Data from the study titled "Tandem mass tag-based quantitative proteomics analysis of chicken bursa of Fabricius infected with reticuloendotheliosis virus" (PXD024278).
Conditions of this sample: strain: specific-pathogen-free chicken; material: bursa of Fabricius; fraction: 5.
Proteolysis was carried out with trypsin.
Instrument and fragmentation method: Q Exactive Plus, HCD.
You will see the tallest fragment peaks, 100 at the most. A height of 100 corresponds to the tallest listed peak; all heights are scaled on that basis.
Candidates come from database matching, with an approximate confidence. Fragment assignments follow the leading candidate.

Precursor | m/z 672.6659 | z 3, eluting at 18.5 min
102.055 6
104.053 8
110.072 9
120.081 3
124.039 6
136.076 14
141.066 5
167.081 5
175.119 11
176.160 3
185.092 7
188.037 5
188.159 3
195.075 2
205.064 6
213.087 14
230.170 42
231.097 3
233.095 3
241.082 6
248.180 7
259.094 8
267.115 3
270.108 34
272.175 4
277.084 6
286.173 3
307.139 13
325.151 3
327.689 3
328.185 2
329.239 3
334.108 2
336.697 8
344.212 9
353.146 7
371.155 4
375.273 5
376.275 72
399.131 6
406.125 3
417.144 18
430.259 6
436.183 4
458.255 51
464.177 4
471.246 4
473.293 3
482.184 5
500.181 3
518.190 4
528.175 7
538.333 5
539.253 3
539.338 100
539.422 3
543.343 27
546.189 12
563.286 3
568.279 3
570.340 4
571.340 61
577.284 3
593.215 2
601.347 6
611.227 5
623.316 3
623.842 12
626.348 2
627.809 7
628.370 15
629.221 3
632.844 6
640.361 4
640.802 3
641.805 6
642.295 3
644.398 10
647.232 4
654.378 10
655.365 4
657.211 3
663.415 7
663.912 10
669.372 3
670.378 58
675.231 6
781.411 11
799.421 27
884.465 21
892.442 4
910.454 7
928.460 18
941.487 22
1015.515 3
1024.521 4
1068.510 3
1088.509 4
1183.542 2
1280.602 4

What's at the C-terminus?
Lysine, K.

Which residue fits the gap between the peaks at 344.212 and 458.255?
The gap amounts to 114.043; the matching residue is asparagine (N) at residue mass 114.043.

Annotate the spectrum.
y1 376.275; y2 539.338; y3 670.378; y4 799.421; y5 928.460; b1 344.212; b2 458.255; b3 571.340; b6 884.465; b7 941.487; y4-H2O 781.411; y5-H2O 910.454; y8-CH4SO 1183.542; y9-CH4SO 1280.602; b4-H2O 654.378; b4-NH3 655.365; b8-CH4SO 1024.521; a2 430.259; a3 543.343; internal-PD-CO 185.092; internal-GM[Oxidation] 205.064; internal-PD 213.087; internal-EE-CO 231.097; internal-EE-H2O 241.082; internal-EE 259.094; internal-PDG 270.108; internal-M[Oxidation]E 277.084; internal-GM[Oxidation]E 334.108; internal-TPDG 371.155; internal-M[Oxidation]EE 406.125; internal-PDGM[Oxidation] 417.144; internal-PDGM[Oxidation]E 546.189; internal-PDGM[Oxidation]EE 675.231; E immonium 102.055; M immonium 104.053; Y immonium 136.076; cleaved tag 230.170

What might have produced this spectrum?
[TMT6plex]-NNITPDGM[Oxidation]EEMYK[TMT6plex] [confident]

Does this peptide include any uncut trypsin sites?
Missed cleavages: none.

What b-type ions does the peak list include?
b1, b2, b3, b6 and b7.

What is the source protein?
Large ribosomal subunit protein uL18 (RPL5, P22451), residues 229 to 241.